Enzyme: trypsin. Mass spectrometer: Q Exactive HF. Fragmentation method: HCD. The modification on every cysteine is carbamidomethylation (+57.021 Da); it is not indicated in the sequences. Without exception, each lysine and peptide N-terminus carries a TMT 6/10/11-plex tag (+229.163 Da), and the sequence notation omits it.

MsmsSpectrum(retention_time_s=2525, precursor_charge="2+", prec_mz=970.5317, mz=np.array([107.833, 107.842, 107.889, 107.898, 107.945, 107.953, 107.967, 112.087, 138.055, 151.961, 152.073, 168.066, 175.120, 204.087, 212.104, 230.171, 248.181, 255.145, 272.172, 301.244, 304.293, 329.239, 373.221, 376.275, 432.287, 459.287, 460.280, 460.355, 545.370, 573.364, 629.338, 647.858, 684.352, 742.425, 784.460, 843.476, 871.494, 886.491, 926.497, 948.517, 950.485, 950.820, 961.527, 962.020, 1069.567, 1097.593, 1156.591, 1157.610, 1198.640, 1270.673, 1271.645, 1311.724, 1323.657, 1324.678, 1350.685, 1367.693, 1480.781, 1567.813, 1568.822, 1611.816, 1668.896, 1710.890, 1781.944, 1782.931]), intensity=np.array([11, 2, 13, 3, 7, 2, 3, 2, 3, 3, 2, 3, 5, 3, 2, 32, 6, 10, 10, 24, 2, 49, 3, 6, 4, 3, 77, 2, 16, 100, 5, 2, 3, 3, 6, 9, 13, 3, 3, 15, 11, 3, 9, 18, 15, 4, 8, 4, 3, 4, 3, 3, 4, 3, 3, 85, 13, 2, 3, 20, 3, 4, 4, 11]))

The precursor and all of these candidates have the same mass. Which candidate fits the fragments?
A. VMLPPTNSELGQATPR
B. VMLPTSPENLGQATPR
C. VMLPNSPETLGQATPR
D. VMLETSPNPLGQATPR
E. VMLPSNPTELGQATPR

C: VMLPNSPETLGQATPR.

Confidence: very high
Marked peaks:
- R-NH3 immonium, 112.087
- y1, 175.120
- internal-PN, 212.104
- cleaved tag, 230.171
- y2-NH3, 255.145
- y2, 272.172
- a1, 301.244
- b1, 329.239
- y3, 373.221
- a2, 432.287
- b2, 460.280
- a3, 545.370
- b3, 573.364
- y6, 629.338
- y13²⁺, 684.352
- y7, 742.425
- b5, 784.460
- y8, 843.476
- b6, 871.494
- p-H2O²⁺, 961.527
- p-NH3²⁺, 962.020
- y10, 1069.567
- b8, 1097.593
- y11, 1156.591
- b9, 1198.640
- b10, 1311.724
- y13, 1367.693
- y14, 1480.781
- y15, 1611.816
- b14, 1668.896